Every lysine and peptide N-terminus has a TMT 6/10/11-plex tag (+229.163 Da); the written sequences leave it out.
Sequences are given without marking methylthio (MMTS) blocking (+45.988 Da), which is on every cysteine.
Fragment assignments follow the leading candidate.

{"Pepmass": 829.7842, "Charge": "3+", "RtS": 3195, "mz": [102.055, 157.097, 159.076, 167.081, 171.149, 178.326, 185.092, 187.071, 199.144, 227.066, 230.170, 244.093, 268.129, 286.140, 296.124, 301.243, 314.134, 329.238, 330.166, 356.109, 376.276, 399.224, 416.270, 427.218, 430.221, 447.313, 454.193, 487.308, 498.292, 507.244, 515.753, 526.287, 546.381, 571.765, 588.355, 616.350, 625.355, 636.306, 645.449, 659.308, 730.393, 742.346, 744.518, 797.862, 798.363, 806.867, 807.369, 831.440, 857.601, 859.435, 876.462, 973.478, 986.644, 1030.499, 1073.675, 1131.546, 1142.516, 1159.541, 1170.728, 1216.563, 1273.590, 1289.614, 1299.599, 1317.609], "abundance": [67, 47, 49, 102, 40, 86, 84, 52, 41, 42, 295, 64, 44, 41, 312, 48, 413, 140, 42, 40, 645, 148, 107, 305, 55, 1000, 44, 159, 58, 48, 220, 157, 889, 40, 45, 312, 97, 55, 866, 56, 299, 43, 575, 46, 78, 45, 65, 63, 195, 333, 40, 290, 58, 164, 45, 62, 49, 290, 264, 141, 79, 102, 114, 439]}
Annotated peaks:
376.276	y1
447.313	y2
546.381	y3
645.449	y4
744.518	y5
857.601	y6
986.644	y7
1073.675	y8
1170.728	y9
329.238	b1
416.270	b2
487.308	b3
616.350	b4
730.393	b5
859.435	b6
973.478	b7
1030.499	b8
1159.541	b9
1216.563	b10
1317.609	b11
1142.516	b9-NH3
1299.599	b11-H2O
301.243	a1
588.355	a4
831.440	a6
1131.546	a9
1289.614	a11
157.097	int. PS-CO
159.076	int. SA
167.081	int. PS-H2O
171.149	int. VV-CO
185.092	int. PS
187.071	int. GE
199.144	int. VV
244.093	int. EN
268.129	int. TPS-H2O
286.140	int. TPS
296.124	int. PSE-H2O
314.134	int. PSE
330.166	int. SEI
427.218	int. PSEI
526.287	int. PSEIV
625.355	int. PSEIVV
102.055	immonium E
230.170	whole tag
Candidate sequences:
* VSAENENGEGTPSEIVVVAK: 0.99
Mods: only the fixed ones; Chemical formula: C101[13C]8H181N25[15N]2O38; Calculated mass: 2486.3270 Da; Precursor mass error: +1.5 ppm; Intensity explained: 89%; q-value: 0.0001; Protein match: Titin (Ttn, A2ASS6); Residues: 21744-21763; Order not shown by the fragments: none

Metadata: This one is from Mus musculus. Sample details: strain: C57BL/6J; material: quadriceps muscle; extract: TiO2 phosphopeptide enrichment (acetyl-lysine flow-through); sex: male; mixed groups: young, aged, aged + Corylin, pooled reference. The digestion used trypsin. Instrument used: Orbitrap Fusion Lumos.